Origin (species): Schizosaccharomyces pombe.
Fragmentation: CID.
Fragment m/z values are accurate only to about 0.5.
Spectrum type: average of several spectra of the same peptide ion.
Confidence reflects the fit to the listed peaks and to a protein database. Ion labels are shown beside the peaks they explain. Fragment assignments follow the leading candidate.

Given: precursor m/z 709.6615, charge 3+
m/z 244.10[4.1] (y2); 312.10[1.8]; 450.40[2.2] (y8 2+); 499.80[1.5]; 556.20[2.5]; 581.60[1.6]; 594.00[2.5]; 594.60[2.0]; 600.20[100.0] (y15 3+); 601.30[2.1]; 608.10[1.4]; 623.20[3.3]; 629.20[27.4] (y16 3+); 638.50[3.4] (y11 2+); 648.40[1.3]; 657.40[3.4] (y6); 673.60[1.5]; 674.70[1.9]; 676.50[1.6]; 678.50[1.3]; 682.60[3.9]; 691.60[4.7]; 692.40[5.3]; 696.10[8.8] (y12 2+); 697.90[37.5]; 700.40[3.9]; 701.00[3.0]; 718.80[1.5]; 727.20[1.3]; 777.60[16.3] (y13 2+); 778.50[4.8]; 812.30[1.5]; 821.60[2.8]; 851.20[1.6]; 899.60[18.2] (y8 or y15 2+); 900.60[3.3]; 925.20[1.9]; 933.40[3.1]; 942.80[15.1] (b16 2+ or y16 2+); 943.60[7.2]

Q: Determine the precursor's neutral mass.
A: Computed: 2125.963 Da. Method: (m/z − 1.00728) × 3.

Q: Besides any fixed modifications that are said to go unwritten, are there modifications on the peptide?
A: Yes, report oxidation on M5.

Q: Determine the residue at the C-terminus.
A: Lysine, K.

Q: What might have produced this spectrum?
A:
* ELSPM(+15.99)YDNYVNKPSNDPK: near certain

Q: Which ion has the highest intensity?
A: Peak m/z 600.20 -> y15 3+: the last 15 residues (PMYDNYVNKPSNDPK), charge 3+.